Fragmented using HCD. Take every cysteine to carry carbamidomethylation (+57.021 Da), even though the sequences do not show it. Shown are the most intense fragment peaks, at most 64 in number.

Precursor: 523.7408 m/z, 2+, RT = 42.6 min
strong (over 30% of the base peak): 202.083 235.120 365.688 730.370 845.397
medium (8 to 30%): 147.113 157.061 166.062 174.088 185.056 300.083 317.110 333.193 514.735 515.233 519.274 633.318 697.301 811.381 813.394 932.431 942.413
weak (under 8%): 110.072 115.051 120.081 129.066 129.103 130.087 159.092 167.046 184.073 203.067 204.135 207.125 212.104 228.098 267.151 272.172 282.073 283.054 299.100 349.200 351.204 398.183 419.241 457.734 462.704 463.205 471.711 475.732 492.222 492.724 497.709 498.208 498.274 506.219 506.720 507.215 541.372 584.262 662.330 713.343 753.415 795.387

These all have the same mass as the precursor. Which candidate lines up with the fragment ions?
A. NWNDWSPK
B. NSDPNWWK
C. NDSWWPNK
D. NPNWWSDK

B = NSDPNWWK. How many b and y ions does each candidate match? 2 for A, 10 for B, 5 for C and 3 for D.

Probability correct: 0.99
Ion assignments: y1 at 147.113, y2 at 333.193, y3 at 519.274, y4 at 633.318, y5 at 730.370, y5++ at 365.688, y6 at 845.397, y7 at 932.431, b2 at 202.083, b3 at 317.110, y1-H2O at 129.103, y1-NH3 at 130.087, y5-NH3 at 713.343, b2-H2O at 184.073, b2-NH3 at 185.056, b3-H2O at 299.100, b3-NH3 at 300.083, a2 at 174.088, precursor-H2O++ at 514.735, internal-SD at 203.067, internal-PN at 212.104, internal-PNW at 398.183, internal-PNWW at 584.262, imm(W) at 159.092